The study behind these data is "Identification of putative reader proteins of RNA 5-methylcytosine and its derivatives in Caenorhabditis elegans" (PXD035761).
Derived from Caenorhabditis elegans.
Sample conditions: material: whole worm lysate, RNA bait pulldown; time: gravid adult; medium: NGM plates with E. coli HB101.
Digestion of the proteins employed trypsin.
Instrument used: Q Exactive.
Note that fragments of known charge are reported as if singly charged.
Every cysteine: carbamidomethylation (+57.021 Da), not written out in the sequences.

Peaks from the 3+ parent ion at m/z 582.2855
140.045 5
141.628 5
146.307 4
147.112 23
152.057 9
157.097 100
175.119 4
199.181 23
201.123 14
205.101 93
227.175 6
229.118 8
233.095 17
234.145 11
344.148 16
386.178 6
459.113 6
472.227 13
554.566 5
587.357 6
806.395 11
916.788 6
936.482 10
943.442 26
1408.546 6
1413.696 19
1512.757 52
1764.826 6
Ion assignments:
y1 +K	147.112
y2 +S	234.145
y7	806.395
y8 +H	943.442
y8²⁺	472.227
y12	1413.696
y13 +V	1512.757
b2 +TM	233.095
a2	205.101
internal-IL-CO	199.181
internal-SL	201.123
internal-IL	227.175
internal-VDE	344.148
Top hit: TMVDEILHNEESLSK (90%)
Mods: none
Elemental formula: C73H121N19O28S
Share of listed intensity explained: 63%
Backbone bonds with an ion: 6 of 14
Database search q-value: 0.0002
Protein match: Fcf2 pre-rRNA processing C-terminal domain-containing protein (CELE_Y49F6B.2, Q9N4U1)
Position in protein: 196-210
Species: Caenorhabditis elegans
Measured neutral mass: 1743.835 Da